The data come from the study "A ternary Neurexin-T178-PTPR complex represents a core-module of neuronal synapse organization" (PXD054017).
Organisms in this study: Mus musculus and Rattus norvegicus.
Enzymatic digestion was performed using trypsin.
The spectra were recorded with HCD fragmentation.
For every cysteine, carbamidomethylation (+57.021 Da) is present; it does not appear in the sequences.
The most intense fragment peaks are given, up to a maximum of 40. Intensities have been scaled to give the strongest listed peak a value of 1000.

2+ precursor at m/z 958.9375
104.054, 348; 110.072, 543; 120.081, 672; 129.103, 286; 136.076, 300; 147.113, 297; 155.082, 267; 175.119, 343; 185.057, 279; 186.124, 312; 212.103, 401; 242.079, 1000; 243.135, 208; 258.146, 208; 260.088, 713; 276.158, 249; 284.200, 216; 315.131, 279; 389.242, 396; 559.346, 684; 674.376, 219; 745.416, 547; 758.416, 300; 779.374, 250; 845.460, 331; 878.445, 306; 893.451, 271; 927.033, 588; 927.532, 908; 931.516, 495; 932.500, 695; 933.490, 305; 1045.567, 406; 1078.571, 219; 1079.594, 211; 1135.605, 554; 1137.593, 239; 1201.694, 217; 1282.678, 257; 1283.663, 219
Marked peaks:
147.11: y1 +K
276.16: y2 +E
389.24: y3 +L
559.35: y5 +GL
674.38: y6 +D
745.42: y7 +A
931.52: y9 +SV
1078.57: y10 +F
1135.61: y11 +G
1282.68: y12 +F
260.09: b3 +DSG
129.10: y1-H2O
258.15: y2-H2O
185.06: b2-H2O
242.08: b3-H2O
243.14: internal LE
284.20: internal GLL
104.05: Imm-M
120.08: Imm-F
Hits:
* DSGMEDFGFSVADGLLEK (prob. 99%)
Modifications: none
Elemental formula: C83H125N19O31S
Theoretical neutral mass: 1915.8510 Da
Error: +4.9 ppm
Matched intensity: 51%
Bond coverage: 11 of 17
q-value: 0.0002
Order taken from the database: D1-G3, M4-D6, S10-V11, G14-L15